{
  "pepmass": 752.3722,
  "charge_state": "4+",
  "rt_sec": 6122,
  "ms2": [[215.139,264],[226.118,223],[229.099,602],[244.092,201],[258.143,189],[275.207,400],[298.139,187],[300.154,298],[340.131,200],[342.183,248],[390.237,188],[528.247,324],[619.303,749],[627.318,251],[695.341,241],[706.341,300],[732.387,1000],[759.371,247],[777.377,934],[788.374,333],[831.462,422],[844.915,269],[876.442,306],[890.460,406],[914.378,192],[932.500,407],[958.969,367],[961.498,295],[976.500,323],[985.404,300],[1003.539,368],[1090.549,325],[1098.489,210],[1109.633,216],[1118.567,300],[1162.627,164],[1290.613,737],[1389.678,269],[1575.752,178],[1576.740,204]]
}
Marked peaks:
275.207 → y2
390.237 → y3
619.303 → y5
732.387 → y6
831.462 → y7
932.500 → y8
1003.539 → y9
1118.567 → y10
1290.613 → y12
1389.678 → y13
695.341 → y13(2+)
1575.752 → y15
788.374 → y15(2+)
844.915 → y16(2+)
958.969 → y18(2+)
706.341 → b6
777.377 → b7
890.460 → b8
961.498 → b9
1090.549 → b10
226.118 → b2-H2O
759.371 → b7-H2O
229.099 → int PM
258.143 → int SVA
298.139 → int AEP
300.154 → int LGE
342.183 → int PML
528.247 → int PMLGE
627.318 → int PMLGEV
Peptide call: DKFESVAIAEPMLGEVGDDATVINDDKK, probability 0.99
Chemical formula: C129H208N32O48S
Theoretical neutral mass: 3005.4539 Da
Precursor mass error: +1.9 ppm
Matched intensity: 81%
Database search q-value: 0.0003
Precursor neutral mass: 3005.460 Da

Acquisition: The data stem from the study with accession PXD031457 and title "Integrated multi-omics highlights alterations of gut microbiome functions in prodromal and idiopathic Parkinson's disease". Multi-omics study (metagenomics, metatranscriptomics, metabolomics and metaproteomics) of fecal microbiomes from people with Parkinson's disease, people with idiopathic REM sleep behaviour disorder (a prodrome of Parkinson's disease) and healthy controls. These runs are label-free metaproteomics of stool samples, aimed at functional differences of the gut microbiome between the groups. The sample: organism: human gut metagenome; material: feces. The proteins underwent trypsin digestion. Which instrument? Q Exactive HF.